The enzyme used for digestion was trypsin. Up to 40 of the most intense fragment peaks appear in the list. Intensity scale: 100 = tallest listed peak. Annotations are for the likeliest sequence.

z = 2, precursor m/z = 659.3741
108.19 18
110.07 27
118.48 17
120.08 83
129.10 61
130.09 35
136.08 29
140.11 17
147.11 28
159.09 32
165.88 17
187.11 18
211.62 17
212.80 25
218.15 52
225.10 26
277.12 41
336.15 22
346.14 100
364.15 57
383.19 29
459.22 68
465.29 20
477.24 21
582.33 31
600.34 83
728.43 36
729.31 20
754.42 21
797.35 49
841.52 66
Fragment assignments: 346.14 [b3-H2O], 120.08 [Imm-F], 459.22 [b4-H2O], 841.52 [y8], 129.10 [y1-H2O], 364.15 [b3], 218.15 [y2], 277.12 [b2], 728.43 [y7], 130.09 [y1-NH3], 582.33 [y6-H2O], 383.19 [PDAV internal], 147.11 [y1], 336.15 [a3], 477.24 [b4]
Match: (fo)-TFSIIKPDAVAK (confidence 0.90)
Modified residues: formylation on the N-terminus
Formula: C61H100N14O18
Calculated monoisotopic mass: 1316.7340 Da
Precursor mass error: -0.3 ppm
Explained intensity: 63%